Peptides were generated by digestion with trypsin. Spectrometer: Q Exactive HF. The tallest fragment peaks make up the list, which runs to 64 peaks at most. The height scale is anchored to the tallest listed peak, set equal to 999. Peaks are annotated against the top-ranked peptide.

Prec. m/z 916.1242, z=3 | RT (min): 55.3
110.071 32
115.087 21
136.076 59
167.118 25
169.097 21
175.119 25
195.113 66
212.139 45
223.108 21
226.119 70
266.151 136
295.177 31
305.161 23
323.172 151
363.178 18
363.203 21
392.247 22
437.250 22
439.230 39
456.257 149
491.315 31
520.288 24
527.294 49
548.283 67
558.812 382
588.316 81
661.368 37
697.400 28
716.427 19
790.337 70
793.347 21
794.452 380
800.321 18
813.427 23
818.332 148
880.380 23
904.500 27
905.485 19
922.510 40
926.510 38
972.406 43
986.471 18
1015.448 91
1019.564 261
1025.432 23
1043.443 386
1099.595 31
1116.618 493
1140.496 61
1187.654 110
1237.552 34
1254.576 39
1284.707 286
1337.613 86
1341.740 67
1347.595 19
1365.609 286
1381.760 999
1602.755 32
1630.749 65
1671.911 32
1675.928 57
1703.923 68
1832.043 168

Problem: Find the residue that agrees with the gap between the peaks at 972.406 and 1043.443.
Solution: Peak-to-peak difference 71.037; matches alanine (A), residue mass 71.037.

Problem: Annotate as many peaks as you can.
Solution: y14 at 1381.760, y11 at 1116.618, b10 at 1043.443, y11^2 at 558.812, y8 at 794.452, b13 at 1365.609, y13 at 1284.707, y10 at 1019.564, int(PPQ) at 323.172, y4 at 456.257, b7 at 818.332, int(APP) at 266.151, y12 at 1187.654, a10 at 1015.448, a13 at 1337.613, int(PPQPPA) at 588.316, int(PQ) at 226.119, a7 at 790.337, y17 at 1703.923, int(PGAPPQ) at 548.283, int(PP) at 195.113, b16 at 1630.749, b11 at 1140.496, immonium Y at 136.076, y5 at 527.294, b9 at 972.406, y9 at 922.510, y4-NH3 at 439.230, b12 at 1237.552, immonium H at 110.071, a16 at 1602.755, y11-NH3 at 1099.595, y7 at 697.400, y9-H2O at 904.500, y1 at 175.119, int(PP-CO) at 167.118, b10-H2O at 1025.432, int(PPAP) at 363.203, int(AP) at 169.097, a2 at 223.108, y9-NH3 at 905.485, b13-H2O at 1347.595, b7-H2O at 800.321, int(HPGA) at 363.178

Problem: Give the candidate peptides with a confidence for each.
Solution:
* YSEATEHPGAPPQPPAPPQPGLAPPSR | confident